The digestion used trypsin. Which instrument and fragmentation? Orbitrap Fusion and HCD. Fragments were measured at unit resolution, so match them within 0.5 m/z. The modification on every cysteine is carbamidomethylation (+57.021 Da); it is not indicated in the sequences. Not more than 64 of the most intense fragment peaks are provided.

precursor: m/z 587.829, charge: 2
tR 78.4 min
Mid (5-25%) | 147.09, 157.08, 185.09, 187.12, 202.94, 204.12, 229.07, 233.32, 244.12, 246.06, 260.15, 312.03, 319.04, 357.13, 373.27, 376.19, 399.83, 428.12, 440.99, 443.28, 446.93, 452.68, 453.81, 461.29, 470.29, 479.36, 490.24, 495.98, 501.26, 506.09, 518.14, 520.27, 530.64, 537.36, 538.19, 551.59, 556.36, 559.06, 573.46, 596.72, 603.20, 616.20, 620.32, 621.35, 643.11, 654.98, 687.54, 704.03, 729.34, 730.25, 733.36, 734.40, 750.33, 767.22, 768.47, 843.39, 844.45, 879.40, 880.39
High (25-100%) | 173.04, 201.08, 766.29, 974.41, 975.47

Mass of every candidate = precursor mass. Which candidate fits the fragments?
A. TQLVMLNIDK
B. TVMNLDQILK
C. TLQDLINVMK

B fits best. Matches among the b and y ions: 4 for A, 11 for B and 2 for C.

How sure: 99%
Explained peaks: 147.09 [y1 +K], 260.15 [y2 +L], 373.27 [y3 +I], 501.26 [y4 +Q], 616.20 [y5 +D], 729.34 [y6 +L], 843.39 [y7 +N], 974.41 [y8 +M], 537.36 [y9^2+ +V], 201.08 [b2 +TV], 559.06 [b5 +MNL], 428.12 [b4-H2O], 173.04 [a2], 975.47 [y8 isotope]